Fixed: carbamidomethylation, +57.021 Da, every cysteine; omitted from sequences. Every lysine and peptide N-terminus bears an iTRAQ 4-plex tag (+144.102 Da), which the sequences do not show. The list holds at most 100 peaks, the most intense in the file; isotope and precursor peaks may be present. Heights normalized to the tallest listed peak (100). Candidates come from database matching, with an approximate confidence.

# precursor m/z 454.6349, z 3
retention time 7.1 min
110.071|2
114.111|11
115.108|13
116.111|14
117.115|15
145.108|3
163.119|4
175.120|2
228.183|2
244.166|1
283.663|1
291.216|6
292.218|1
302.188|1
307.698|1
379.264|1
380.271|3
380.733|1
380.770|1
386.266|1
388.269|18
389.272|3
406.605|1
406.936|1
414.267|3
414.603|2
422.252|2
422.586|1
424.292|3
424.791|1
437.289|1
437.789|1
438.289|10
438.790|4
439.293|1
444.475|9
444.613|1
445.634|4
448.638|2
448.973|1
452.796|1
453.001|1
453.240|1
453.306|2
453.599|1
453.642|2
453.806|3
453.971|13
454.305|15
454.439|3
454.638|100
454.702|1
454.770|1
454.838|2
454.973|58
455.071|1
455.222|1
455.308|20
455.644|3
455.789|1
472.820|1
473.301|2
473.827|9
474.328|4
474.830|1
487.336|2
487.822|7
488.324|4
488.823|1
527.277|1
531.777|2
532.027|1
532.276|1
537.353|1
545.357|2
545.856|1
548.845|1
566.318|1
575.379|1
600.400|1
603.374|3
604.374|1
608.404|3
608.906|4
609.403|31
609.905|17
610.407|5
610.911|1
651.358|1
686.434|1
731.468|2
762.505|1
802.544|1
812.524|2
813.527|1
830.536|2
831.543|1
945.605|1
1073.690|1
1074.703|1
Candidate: KGEKVPK - 0.95
Modifications: only the fixed ones
Elemental formula: C51[13C]12H112N14[15N]4O14
Cleavages seen: 5 of 6
From protein: Non-histone chromosomal protein HMG-17 (HMGN2, P05204)
Protein's organism: Homo sapiens
Marked peaks: prec 3+ at 454.638 | y2 at 388.269 | reporter ion at 117.115 | reporter ion at 116.111 | reporter ion at 115.108 | reporter ion at 114.111 | b4 2+ at 438.289 | b5 2+ at 487.822 | y1 at 291.216 | b5 2+ M+1 at 488.324 | b4 2+ M+1 at 438.790 | y4 2+ at 380.271 | y2 M+1 at 389.272 | b3 at 603.374 | whole tag at 145.108 | y6 2+ at 473.301 | prec-H2O 3+ at 448.638 | y3 at 487.336 | y4 2+ M+1 at 380.770 | prec-H2O 3+ M+1 at 448.973 | a3 at 575.379 | y1 M+1 at 292.218 | b5 2+ M+2 at 488.823 | b4 2+ M+2 at 439.293 | b3 M+1 at 604.374 | b3 2+ at 302.188 | y6 at 945.605

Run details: Organism: Homo sapiens. Sample details: strain: HCT116; material: cells; health: colorectal cancer; itraq mix: metastatic clone (116, 117) vs non-metastatic parent clone (114, 115). Digest: trypsin. MS instrument: LTQ Orbitrap Velos.